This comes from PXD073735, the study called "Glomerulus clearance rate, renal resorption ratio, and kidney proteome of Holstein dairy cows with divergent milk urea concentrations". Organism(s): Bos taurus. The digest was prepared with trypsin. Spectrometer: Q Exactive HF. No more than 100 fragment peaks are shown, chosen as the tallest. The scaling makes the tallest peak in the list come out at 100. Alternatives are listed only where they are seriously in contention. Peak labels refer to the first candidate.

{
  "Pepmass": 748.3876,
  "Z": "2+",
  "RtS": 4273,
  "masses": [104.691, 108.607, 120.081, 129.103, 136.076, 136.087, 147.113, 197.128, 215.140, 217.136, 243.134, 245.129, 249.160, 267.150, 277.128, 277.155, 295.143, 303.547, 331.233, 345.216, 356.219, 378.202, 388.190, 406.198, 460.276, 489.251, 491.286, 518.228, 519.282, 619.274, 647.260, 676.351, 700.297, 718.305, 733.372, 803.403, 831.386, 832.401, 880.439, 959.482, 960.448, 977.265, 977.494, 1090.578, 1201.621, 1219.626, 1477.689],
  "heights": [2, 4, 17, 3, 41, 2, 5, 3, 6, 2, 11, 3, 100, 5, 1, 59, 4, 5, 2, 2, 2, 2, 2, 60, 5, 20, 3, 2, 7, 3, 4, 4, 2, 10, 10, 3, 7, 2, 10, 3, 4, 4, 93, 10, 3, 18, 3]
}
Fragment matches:
mz,ion
249.160,a2
977.494,y9
406.198,b3
277.155,b2
136.076,imm(Y)
489.251,y9++
1219.626,y11
120.081,imm(F)
243.134,int IE
733.372,y7
880.439,y8
1090.578,y10
519.282,b4
215.140,int IE-CO
460.276,y4
147.113,y1
676.351,y6
491.286,a4
1201.621,y11-H2O
129.103,y1-H2O
959.482,y9-H2O
245.129,int PF
356.219,int IEL
331.233,y3
518.228,int PFGSE
388.190,b3-H2O
217.136,int PF-CO
378.202,a3
Interpretation: YIELPFGSEEALK
Conf.: secure, 99%
Mass error: +0.0 ppm
Share of listed intensity explained: 88%
Protein: Cathepsin S (CTSS, P25326)
Location: 227-239
Protein's organism: Bos taurus
Order not shown by the fragments: Y1-I2, S8-E9, A11-L12